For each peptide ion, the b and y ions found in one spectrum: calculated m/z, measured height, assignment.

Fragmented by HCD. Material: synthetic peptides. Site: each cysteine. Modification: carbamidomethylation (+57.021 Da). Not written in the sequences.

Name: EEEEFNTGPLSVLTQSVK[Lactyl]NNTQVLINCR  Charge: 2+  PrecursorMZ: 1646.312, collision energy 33
175.119: 615 y1; 259.092: 1000 b2; 388.135: 185 b3; 664.246: 315 b5; 879.337: 355 b7

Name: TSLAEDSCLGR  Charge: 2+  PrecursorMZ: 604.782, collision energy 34
175.119: 75 y1; 189.087: 197 b2; 232.140: 92 y2; 302.171: 106 b3; 345.224: 40 y3;
373.208: 38 b4; 454.201: 11 y8^2+; 502.251: 7 b5; 505.255: 54 y4; 510.743: 5 y9^2+;
592.287: 371 y5; 707.314: 427 y6; 836.357: 651 y7; 907.394: 1000 y8; 1020.478: 293 y9;
1107.510: 37 y10

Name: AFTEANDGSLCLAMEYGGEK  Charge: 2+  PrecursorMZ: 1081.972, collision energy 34
147.113: 186 y1; 219.113: 506 b2; 276.155: 44 y2; 320.160: 327 b3; 333.177: 213 y3;
390.198: 800 y4; 449.203: 133 b4; 520.240: 63 b5; 553.262: 1000 y5; 682.304: 556 y6;
813.345: 714 y7; 884.382: 838 y8; 997.466: 371 y9; 1157.497: 606 y10; 1270.581: 349 y11;
1357.613: 152 y12; 1414.634: 437 y13; 1529.661: 192 y14; 1643.704: 231 y15; 1714.741: 143 y16

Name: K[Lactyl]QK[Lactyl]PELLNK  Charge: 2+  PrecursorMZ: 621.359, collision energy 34
147.113: 317 y1; 261.156: 489 y2; 329.182: 682 b2; 357.213: 39 y6^2+; 374.240: 175 y3;
378.200: 36 b5^2+; 457.271: 53 y7^2+; 487.324: 204 y4; 529.298: 661 b3; 616.366: 61 y5;
713.419: 1000 y6; 755.393: 165 b5; 868.477: 122 b6; 913.535: 662 y7; 981.562: 46 b7;
1041.594: 53 y8

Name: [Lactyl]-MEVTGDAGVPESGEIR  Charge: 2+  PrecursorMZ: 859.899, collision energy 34
175.119: 89 y1; 288.203: 75 y2; 417.246: 24 y3; 474.267: 93 y4; 561.299: 82 y5;
787.394: 1000 y7; 886.463: 46 y8; 943.484: 213 y9; 1014.521: 164 y10; 1129.548: 46 y11;
1186.570: 206 y12; 1287.618: 324 y13

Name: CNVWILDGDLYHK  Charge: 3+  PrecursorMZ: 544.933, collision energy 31
147.113: 655 y1; 275.081: 368 b2; 284.172: 925 y2; 366.687: 148 y6^2+; 374.149: 1000 b3;
424.201: 189 y7^2+; 447.235: 332 y3; 480.743: 66 y8^2+; 560.229: 534 b4; 560.319: 314 y4;
673.313: 473 b5; 732.367: 722 y6; 847.394: 969 y7; 960.479: 298 y8; 1073.563: 41 y9

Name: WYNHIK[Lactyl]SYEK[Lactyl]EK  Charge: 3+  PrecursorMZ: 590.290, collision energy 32
147.113: 329 y1; 276.155: 258 y2; 301.130: 21 b4^2+; 350.150: 58 b2; 357.672: 8 b5^2+;
384.692: 57 y5^2+; 428.208: 15 y6^2+; 457.730: 28 b6^2+; 464.193: 12 b3; 476.271: 464 y3;
528.266: 243 y7^2+; 582.777: 17 b8^2+; 584.808: 47 y8^2+; 601.252: 98 b4; 605.314: 488 y4;
653.338: 435 y9^2+; 710.359: 380 y10^2+; 714.336: 340 b5; 747.357: 6 b10^2+; 768.377: 376 y5;
791.891: 695 y11^2+; 811.878: 82 b11^2+; 855.409: 1000 y6; 914.452: 31 b6; 1001.484: 16 b7;
1055.526: 641 y7; 1164.547: 4 b8; 1168.610: 243 y8; 1293.590: 32 b9; 1305.668: 41 y9

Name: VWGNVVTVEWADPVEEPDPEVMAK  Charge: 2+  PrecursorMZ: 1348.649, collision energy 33
147.113: 91 y1; 286.155: 201 b2; 349.190: 141 y3; 448.259: 88 y4; 457.219: 358 b4;
556.288: 311 b5; 655.356: 75 b6; 674.354: 1000 y6; 756.404: 71 b7; 886.434: 353 y8;
1340.640: 348 y12

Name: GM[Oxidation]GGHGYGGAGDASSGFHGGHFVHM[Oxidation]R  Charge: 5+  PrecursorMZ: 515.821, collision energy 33
175.119: 262 y1; 205.064: 168 b2; 230.110: 95 y3^2+; 322.154: 123 y2; 353.179: 102 y5^2+;
365.175: 70 y9^3+; 395.650: 41 b9^2+; 421.708: 40 y6^2+; 431.169: 55 b10^2+; 433.205: 61 y11^3+;
459.213: 487 y3; 462.216: 275 y12^3+; 478.730: 285 y8^2+; 491.226: 503 y13^3+; 514.905: 469 y14^3+;
517.193: 54 b12^2+; 547.259: 611 y9^2+; 553.248: 122 y15^3+; 558.282: 277 y4; 572.255: 249 y16^3+;
595.934: 53 y17^3+; 620.793: 176 y10^2+; 649.304: 606 y11^2+; 676.251: 86 b7; 692.820: 922 y12^2+;
705.350: 406 y5; 733.272: 97 b8; 736.336: 1000 y13^2+; 771.855: 391 y14^2+; 790.294: 198 b9;
857.879: 240 y16^2+; 861.331: 70 b10; 899.430: 83 y7; 956.452: 272 y8; 1033.379: 70 b12;
1093.511: 79 y9

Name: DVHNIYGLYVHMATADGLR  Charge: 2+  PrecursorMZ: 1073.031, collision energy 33
175.119: 180 y1; 345.224: 675 y3; 352.162: 508 b3; 460.251: 49 y4; 466.204: 1000 b4;
531.289: 63 y5; 579.289: 374 b5; 632.336: 91 y6; 703.373: 125 y7; 742.352: 92 b6;
799.373: 133 b7; 834.414: 164 y8; 897.454: 51 y16^2+; 912.457: 107 b8; 965.983: 78 y17^2+;
971.473: 408 y9; 1070.541: 318 y10; 1075.521: 114 b9; 1174.589: 53 b10; 1233.604: 349 y11;
1311.648: 39 b11; 1346.688: 173 y12; 1403.710: 635 y13; 1566.773: 842 y14; 1679.857: 187 y15;
1793.900: 170 y16

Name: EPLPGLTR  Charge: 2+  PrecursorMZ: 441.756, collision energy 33
175.119: 194 y1; 227.103: 36 b2; 272.166: 580 y5^2+; 276.167: 74 y2; 389.251: 61 y3;
446.272: 401 y4; 543.325: 1000 y5; 656.409: 134 y6; 753.462: 13 y7

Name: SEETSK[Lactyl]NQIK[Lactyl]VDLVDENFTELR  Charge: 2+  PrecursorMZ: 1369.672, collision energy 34
175.119: 576 y1; 217.082: 340 b2; 288.203: 617 y2; 346.124: 223 b3; 417.246: 136 y3;
447.172: 180 b4; 518.293: 282 y4; 665.362: 187 y5; 779.405: 329 y6; 908.447: 751 y7;
1023.474: 556 y8; 1122.543: 410 y9; 1235.627: 628 y10; 1350.654: 1000 y11; 1449.722: 704 y12;
1649.838: 979 y13; 1762.922: 316 y14